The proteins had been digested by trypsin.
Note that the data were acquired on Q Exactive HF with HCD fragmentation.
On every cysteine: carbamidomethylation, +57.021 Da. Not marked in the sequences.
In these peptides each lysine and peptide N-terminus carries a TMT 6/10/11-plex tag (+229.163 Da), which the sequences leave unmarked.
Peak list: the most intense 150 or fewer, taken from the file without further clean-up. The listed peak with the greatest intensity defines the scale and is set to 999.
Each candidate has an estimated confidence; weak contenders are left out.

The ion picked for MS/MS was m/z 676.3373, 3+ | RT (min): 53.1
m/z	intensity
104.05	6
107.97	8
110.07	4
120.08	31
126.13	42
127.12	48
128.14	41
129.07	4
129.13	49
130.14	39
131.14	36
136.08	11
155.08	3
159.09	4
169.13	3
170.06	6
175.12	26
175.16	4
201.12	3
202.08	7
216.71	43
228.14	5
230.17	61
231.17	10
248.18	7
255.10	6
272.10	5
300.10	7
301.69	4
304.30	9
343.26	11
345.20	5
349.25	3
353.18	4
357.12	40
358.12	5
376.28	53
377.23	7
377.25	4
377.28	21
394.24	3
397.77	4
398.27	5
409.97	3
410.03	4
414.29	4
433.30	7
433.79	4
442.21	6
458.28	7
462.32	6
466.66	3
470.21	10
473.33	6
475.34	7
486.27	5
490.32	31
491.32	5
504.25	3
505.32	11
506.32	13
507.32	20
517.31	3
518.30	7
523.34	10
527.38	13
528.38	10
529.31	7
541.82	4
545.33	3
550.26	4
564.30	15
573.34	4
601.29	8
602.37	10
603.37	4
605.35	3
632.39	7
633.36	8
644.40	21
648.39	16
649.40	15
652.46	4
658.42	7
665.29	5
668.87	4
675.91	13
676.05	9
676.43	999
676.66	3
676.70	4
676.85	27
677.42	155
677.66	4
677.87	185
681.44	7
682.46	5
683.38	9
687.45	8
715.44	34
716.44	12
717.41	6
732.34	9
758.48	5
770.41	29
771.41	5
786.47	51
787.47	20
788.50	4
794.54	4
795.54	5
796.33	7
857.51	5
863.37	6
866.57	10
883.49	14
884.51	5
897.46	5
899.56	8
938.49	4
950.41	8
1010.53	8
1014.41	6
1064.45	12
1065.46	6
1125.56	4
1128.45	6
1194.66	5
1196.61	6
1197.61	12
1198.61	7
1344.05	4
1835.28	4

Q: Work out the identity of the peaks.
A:
immonium M 104.05
immonium F 120.08
reporter ion 126.13
reporter ion 127.12
reporter ion 128.14
reporter ion 129.13
reporter ion 130.14
reporter ion 131.14
y1 175.12
intact tag 230.17
intact tag isotope 231.17
a1 349.25
y4-CH4SO 486.27
b2 490.32
y4 550.26
y5-CH4SO 601.29
b4 644.40
y5 665.29
b5 715.44
b5 isotope 716.44
y6-CH4SO 732.34
a6 758.48
b6 786.47
b6 isotope 787.47
y6 796.33
y7-CH4SO 863.37
b7 899.56
y8-CH4SO 950.41
y8 1014.41
y9-CH4SO 1064.45
y9-CH4SO isotope 1065.46
y9 1128.45

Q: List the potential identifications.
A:
- FIPGAALNSMMDM(+15.99)LDR, probability 98%

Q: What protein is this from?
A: Isoleucine--tRNA ligase, mitochondrial (Iars2, A0A0G2K261), residues 501 to 516.

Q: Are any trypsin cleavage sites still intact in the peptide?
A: None.

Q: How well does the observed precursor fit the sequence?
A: We calculate m/z 676.3369, so the error is +0.6 ppm.